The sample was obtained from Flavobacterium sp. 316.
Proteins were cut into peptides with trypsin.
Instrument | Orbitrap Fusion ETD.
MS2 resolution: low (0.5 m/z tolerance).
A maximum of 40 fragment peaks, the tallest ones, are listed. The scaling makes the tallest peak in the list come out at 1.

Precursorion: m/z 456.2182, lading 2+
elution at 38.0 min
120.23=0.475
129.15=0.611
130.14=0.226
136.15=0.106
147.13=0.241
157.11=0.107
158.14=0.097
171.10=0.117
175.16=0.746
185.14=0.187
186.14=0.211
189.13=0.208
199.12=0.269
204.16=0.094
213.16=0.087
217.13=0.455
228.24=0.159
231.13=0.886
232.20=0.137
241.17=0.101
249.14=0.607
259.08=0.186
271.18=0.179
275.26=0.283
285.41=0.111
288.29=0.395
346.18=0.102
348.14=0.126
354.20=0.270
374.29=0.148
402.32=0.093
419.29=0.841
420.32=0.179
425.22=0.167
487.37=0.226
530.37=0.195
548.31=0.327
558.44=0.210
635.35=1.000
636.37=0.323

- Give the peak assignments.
  imm F 120.23 | y1-H2O 157.11 | y1 175.16 | a2 249.14 | b2-H2O 259.08 | y2-NH3 271.18 | y2 288.29 | b3-H2O 346.18 | y3 419.29 | y3 13C 420.32 | y4 548.31 | y5 635.35 | y5 13C 636.37

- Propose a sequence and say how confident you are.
  EFSEMIR (prob. 99%)

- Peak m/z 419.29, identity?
  mz=419.29; ion=y3; description=the last 3 residues (MIR), charge 1+